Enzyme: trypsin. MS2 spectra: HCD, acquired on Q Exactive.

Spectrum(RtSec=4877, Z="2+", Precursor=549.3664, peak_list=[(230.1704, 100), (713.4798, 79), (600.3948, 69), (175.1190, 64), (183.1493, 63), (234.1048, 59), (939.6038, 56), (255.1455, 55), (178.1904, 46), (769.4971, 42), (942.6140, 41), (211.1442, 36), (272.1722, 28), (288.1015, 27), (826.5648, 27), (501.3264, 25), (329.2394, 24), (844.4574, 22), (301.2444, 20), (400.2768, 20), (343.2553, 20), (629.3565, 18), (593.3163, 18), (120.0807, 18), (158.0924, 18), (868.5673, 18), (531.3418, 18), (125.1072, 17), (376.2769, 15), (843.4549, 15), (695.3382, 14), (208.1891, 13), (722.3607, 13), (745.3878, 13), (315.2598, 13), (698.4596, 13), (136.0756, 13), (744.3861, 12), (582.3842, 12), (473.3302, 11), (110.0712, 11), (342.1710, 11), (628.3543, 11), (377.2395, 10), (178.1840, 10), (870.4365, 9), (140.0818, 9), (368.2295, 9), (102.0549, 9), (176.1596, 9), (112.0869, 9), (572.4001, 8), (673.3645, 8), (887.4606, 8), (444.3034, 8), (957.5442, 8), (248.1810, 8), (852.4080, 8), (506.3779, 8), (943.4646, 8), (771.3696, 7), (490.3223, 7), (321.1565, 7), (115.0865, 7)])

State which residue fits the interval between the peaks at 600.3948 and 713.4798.
A gap of 113.0850 fits leucine or isoleucine (L/I), residue mass 113.0841.

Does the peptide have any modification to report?
Yes, report a TMT 6/10/11-plex tag on the N-terminus.

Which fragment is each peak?
y1: 175.1190
y2: 272.1722
b3: 501.3264
b4: 600.3948
b5: 713.4798
b6: 826.5648
y1-NH3: 158.0924
y2-NH3: 255.1455
y3-NH3: 368.2295
b4-H2O: 582.3842
a3: 473.3302
a4: 572.4001
R-NH3 immonium: 112.0869
whole tag: 230.1704

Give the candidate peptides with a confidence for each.
(tmt)-TGLVLLPR, probable

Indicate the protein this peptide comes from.
Isoform 2 of Transmembrane gamma-carboxyglutamic acid protein 1 (PRRG1, O14668-2), residues 57 to 64.

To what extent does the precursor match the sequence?
The expected m/z is 549.3658, making the error +1.0 ppm.

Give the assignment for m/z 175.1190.
The peak at m/z 175.1190 belongs to y1, i.e. the last residue (R), charge 1+.

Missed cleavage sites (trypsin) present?
Missed cleavages: none.